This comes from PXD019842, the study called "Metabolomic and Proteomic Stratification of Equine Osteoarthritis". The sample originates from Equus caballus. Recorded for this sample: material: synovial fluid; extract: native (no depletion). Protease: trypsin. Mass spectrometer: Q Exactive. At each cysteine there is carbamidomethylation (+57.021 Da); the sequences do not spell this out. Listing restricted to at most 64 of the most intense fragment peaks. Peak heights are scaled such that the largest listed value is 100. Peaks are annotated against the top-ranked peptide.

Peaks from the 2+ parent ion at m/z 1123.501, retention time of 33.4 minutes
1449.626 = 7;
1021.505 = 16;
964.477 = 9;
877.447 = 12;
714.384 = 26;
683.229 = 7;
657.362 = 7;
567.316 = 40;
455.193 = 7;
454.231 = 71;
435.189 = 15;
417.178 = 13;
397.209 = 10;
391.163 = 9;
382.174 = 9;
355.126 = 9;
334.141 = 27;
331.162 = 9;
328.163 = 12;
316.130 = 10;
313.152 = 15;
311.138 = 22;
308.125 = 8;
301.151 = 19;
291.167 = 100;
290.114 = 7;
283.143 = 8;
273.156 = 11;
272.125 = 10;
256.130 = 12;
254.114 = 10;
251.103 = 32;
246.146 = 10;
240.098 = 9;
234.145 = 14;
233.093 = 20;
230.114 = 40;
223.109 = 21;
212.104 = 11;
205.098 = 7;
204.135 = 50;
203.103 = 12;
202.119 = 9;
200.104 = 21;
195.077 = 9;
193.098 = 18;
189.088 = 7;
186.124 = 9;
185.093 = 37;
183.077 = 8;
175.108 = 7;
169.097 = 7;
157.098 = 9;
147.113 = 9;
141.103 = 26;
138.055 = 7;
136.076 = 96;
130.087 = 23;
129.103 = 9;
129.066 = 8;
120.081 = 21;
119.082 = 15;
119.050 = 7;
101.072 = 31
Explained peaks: nothing assigned
Possible identities: no peptide assigned